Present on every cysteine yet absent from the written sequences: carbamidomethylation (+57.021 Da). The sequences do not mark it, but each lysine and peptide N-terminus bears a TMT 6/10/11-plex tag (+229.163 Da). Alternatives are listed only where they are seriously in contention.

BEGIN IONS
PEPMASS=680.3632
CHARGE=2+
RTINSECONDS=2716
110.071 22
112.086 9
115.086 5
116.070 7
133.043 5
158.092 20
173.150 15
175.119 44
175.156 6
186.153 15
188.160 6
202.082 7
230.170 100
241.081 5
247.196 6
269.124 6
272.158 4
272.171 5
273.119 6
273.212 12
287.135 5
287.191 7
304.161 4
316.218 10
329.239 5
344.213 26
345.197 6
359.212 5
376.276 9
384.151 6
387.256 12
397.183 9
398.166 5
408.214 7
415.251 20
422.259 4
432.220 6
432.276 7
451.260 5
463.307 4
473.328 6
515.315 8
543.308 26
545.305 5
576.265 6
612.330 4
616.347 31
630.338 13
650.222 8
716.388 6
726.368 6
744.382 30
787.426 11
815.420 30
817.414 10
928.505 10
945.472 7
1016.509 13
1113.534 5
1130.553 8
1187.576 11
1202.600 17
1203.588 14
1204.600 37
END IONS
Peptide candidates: {"NAQSNALQER": 0.99}
Calculated monoisotopic mass: 1358.7105 Da
Matched intensity: 57%
Cleavages seen: 9 of 9
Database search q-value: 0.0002
Observed mass: 1358.712 Da
Order not shown by the fragments: none
Fragment ions: intact tag 230.170, y1 175.119, b6 815.420, b5 744.382, b1 344.213, b3 543.308, b2 415.251, y1-NH3 158.092, b4 630.338, y9 1016.509, a2 387.256, a6 787.426, y7 817.414, b7 928.505, a1 316.218, Imm-R-NH3 112.086, a3 515.315, int(SN) 202.082, y8 945.472, int(SNA) 273.119, a5 716.388, b5-H2O 726.368, y3 432.220, y2-NH3 287.135, y4 545.305, y2 304.161, b4-H2O 612.330

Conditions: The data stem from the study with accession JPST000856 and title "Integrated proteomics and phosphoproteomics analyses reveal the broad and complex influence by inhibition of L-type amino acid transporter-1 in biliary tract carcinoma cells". Sampled organism(s): Homo sapiens. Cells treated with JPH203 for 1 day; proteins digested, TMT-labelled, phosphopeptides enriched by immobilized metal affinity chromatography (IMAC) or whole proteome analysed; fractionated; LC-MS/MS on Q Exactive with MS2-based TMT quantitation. Recorded for this sample: strain: KKU-055; material: biliary tract cancer cells; extract: whole proteome. Proteins were digested with trypsin. Mass spectrometer used: Q Exactive.